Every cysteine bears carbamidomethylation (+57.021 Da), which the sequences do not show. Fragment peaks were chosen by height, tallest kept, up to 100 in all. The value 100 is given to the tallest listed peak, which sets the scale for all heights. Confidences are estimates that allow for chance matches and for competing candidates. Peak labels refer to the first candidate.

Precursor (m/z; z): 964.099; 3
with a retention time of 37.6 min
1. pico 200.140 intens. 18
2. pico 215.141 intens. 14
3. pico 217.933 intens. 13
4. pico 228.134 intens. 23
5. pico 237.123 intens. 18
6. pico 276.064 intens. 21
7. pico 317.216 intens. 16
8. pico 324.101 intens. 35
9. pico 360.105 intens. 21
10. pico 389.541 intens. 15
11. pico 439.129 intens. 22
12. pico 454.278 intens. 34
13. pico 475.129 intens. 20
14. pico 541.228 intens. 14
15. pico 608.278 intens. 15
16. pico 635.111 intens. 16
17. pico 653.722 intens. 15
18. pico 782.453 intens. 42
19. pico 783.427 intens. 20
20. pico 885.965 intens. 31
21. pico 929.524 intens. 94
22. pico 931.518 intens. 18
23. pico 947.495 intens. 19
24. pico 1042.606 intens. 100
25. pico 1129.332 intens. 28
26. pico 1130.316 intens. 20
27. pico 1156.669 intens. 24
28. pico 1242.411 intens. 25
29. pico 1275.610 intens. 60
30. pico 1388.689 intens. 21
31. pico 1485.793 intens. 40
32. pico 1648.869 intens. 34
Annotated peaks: y3 at 317.216; y4 at 454.278; y7 at 782.453; y8 at 929.524; y9 at 1042.606; y14 at 1648.869; b2 at 324.101; b3 at 439.129; b9 at 1129.332; b10 at 1242.411; NI-CO internal at 200.140; NI internal at 228.134; CD internal at 276.064; DDE internal at 360.105; DDED internal at 475.129
Possible peptides:
- YCDESDDEDIYTDNIIFSQIHGLK (0.90)
Share of listed intensity explained: 59%
Order not shown by the fragments: Y1-C2, E4-D9, Y11-I15, S18-I20, G22-K24

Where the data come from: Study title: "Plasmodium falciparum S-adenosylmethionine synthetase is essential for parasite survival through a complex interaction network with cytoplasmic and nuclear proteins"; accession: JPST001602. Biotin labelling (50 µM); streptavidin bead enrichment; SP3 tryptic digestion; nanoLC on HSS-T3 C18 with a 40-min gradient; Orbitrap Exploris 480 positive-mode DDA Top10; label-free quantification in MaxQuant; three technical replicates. Experimental condition: organism: Plasmodium falciparum; strain: NF54; extract: streptavidin pull-down of biotinylated proteins; method: nanoLC-MS/MS Orbitrap Exploris 480 DDA positive mode. enzyme=trypsin. Tandem mass spectra were obtained by HCD.